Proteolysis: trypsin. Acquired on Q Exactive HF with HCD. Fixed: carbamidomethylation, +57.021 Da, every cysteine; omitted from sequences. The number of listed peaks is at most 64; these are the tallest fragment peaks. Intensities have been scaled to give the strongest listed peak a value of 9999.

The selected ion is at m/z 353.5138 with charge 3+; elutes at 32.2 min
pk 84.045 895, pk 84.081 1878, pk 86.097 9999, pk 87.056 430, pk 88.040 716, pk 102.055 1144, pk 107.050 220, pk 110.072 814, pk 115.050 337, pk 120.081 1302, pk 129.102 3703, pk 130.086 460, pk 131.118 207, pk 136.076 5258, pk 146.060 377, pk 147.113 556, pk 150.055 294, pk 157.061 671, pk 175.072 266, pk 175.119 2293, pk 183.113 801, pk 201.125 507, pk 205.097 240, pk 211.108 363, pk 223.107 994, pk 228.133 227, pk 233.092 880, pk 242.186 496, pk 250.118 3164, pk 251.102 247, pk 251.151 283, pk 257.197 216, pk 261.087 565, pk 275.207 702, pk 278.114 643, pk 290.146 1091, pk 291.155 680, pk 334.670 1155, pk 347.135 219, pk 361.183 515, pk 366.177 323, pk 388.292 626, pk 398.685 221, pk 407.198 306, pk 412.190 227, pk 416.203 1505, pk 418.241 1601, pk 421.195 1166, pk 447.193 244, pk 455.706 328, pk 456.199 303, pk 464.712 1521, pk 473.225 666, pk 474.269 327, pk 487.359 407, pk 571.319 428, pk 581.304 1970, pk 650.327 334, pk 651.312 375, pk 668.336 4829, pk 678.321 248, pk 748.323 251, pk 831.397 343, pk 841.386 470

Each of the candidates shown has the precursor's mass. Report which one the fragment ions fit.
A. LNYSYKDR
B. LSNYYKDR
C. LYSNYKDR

Option: A; peptide: LNYSYKDR. Matched b and y ions stand at 11 for A, 7 for B and 6 for C.

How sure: very strong, 99%
Labelled peaks:
84.08 → imm. K-NH3
86.10 → imm. L/I
87.06 → imm. N
88.04 → imm. D
136.08 → imm. Y
175.12 → y1
211.11 → b2-NH3
223.11 → internal YS-CO
228.13 → b2
233.09 → internal YS-H2O
250.12 → internal NY-CO
251.10 → internal YS
278.11 → internal NY
290.15 → y2
291.16 → y4^2+
334.67 → y5^2+
407.20 → y6-H2O^2+
416.20 → y6^2+
418.24 → y3
464.71 → y7-NH3^2+
473.23 → y7^2+
581.30 → y4
650.33 → y5-H2O
651.31 → y5-NH3
668.34 → y5
831.40 → y6